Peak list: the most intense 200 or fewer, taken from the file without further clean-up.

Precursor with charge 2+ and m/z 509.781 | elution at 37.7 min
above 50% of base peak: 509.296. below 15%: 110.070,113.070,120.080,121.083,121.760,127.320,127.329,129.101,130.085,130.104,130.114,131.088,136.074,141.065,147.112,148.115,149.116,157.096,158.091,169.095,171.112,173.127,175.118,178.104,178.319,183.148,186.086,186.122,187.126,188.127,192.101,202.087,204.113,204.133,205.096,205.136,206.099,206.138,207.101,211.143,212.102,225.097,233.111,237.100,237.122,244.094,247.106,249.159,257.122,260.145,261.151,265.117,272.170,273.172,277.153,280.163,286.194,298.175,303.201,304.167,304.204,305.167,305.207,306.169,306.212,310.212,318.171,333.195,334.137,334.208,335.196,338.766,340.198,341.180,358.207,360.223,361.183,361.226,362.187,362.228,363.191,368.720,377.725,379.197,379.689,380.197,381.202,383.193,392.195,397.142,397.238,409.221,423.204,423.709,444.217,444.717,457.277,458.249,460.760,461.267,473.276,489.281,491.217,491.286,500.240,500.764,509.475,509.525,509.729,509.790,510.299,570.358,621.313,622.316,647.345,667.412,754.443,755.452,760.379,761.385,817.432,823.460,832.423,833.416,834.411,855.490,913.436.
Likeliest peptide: YTSPLVPNK (firm)
PTMs: none | Chemical formula: C47H75N11O14 | Matched intensity: 15% | Cleavages seen: 8 of 8 | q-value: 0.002 | Observed mass: 1017.547 Da | Specificity: one end was not made by the enzyme
Labelled peaks:
y_1 147.112
y_2 261.151
y_3 358.207
y_4 457.277
y_5 570.358
y_6 667.412
y_6(2+) 334.208
y_7 754.443
y_7(2+) 377.725
y_8 855.490
b_2 265.117
y_1-H2O 129.101
y_1-NH3 130.085
y_3-H2O 340.198
y_3-NH3 341.180
y_7-H2O(2+) 368.720
b_2-H2O 247.106
b_3-H2O 334.137
a_2 237.122
int SPL-H2O 280.163
int SPL 298.175
int PLV 310.212
imm. Y 136.074
y_1 M+1 148.115
y_7 M+1 755.452

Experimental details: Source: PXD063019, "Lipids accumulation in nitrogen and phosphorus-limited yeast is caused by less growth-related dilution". Organisms in this study: Yarrowia lipolytica and Rhodotorula toruloides. The sample: strain: IFO0880; material: cells; method: label-free data-dependent acquisition, Orbitrap Fusion Lumos. The peptides result from digestion with trypsin. Peptides were fragmented with HCD.